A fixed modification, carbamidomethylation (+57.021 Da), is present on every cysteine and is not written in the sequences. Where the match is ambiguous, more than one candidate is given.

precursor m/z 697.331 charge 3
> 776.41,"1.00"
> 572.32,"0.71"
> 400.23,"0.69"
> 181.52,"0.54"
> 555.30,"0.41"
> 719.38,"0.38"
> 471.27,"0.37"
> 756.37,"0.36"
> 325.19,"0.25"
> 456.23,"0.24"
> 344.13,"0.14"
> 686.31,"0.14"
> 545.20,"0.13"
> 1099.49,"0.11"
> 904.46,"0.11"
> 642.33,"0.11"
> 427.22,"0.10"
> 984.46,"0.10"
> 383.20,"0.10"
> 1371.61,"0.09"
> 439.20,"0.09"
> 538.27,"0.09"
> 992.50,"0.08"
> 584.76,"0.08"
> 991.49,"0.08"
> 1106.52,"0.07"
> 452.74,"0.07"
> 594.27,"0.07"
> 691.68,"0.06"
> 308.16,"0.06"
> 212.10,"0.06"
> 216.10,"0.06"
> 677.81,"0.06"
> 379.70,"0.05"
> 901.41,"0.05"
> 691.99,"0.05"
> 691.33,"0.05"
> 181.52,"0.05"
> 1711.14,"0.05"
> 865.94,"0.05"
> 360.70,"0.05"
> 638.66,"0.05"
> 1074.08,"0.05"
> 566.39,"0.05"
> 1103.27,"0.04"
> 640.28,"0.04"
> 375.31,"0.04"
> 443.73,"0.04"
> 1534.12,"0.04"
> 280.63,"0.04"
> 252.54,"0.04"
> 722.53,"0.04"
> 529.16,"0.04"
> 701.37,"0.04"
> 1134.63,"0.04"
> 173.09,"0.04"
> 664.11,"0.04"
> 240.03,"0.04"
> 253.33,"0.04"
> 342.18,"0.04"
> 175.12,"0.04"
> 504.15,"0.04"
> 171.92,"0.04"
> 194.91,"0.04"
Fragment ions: 175.12 y1, 400.23 y4, 471.27 y5, 572.32 y6, 719.38 y7, 776.41 y8, 904.46 y9, 452.74 y9^2+, 991.49 y10, 1106.52 y11, 212.10 b2, 325.19 b3, 456.23 b4, 555.30 b5, 642.33 b6, 756.37 b8, 984.46 b10, 1099.49 b11, 1371.61 b14, 383.20 y4-NH3, 701.37 y7-H2O, 379.70 y8-H2O^2+, 443.73 y9-H2O^2+, 308.16 b3-NH3, 439.20 b4-NH3, 538.27 b5-NH3, 691.33 precursor-H2O^3+, 173.09 internal TA, 216.10 internal SQ, 342.18 internal PIM, 344.13 internal PMD, 992.50 y10 M+1
Best hit: NPIMVSGGPMDSQGFTAPAGR - 99%
PTMs: none | Molecular formula: C88H140N26O29S2 | Theoretical neutral mass: 2088.9721 Da | Matched intensity: 73% | From protein: Uncharacterized protein (CHLRE_09g395769v5, A0A2K3DEL0) | Species: Chlamydomonas reinhardtii | Observed mass: 2088.971 Da

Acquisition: The material is from Chlamydomonas reinhardtii. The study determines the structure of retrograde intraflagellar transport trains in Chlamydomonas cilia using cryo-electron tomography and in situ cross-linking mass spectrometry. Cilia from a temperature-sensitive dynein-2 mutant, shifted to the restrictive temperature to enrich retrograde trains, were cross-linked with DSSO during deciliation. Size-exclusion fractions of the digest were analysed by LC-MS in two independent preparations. Conditions of this sample: strain: CC-4422 (dhc1b-3, mt+); genotype: dhc1b-3 temperature-sensitive dynein-2 heavy chain mutant; material: cilia; treatment: 34 °C for 10 hours, in situ DSSO cross-linking; medium: Tris-acetate-phosphate (TAP); extract: DSSO cross-linked peptides, size exclusion chromatography fraction; fraction: SEC C4. Proteins were digested with trypsin. The mass spectrometer used for acquisition was Orbitrap Eclipse.